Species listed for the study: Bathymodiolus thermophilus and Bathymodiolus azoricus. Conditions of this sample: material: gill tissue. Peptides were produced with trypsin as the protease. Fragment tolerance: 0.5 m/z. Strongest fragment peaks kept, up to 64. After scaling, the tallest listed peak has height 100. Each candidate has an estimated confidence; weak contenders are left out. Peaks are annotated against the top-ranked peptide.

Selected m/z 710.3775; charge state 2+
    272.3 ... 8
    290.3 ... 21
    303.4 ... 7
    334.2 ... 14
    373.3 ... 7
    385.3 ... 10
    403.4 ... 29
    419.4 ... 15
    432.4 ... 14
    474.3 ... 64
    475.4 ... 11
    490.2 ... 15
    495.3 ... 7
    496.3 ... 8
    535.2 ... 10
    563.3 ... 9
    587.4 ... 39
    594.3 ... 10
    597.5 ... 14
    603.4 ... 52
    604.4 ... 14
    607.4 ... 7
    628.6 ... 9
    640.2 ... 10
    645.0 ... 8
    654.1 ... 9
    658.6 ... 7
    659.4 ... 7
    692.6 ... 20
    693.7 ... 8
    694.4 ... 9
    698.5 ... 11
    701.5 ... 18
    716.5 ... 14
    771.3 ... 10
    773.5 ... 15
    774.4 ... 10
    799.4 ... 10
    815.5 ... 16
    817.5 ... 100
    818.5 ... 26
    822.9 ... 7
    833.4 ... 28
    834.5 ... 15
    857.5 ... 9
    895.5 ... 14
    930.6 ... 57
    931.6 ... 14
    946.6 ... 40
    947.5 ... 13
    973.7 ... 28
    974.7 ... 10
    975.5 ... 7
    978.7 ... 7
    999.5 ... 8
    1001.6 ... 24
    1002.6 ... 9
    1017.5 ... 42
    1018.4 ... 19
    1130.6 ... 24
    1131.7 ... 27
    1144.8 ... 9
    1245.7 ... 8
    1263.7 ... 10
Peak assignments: {"y2 +DR": 290.3, "y4 +AL": 474.3, "y5 +L": 587.4, "y6 +E": 716.5, "y7 +T": 817.5, "y8 +I": 930.6, "y9 +A": 1001.6, "y11 +DF": 1263.7, "b5": 490.2, "b6 +I": 603.4, "b8 +TE": 833.4, "b9 +L": 946.6, "b10 +A": 1017.5, "b11 +L": 1130.6, "y3-H2O": 385.3, "y10-NH3": 1131.7, "b8-H2O": 815.5, "b10-H2O": 999.5, "p-H2O^2": 701.5, "y4 isotope": 475.4, "b6 isotope": 604.4, "y7 isotope": 818.5, "b8 isotope": 834.5, "y8 isotope": 931.6, "b9 isotope": 947.5, "y9 isotope": 1002.6, "b10 isotope": 1018.4}
Best hit: GVDFAITELALDR
Chance of being right: 0.80
Alternative assignments: GVDFAITELAIDR, probability 0.20
Measured neutral mass: 1418.740 Da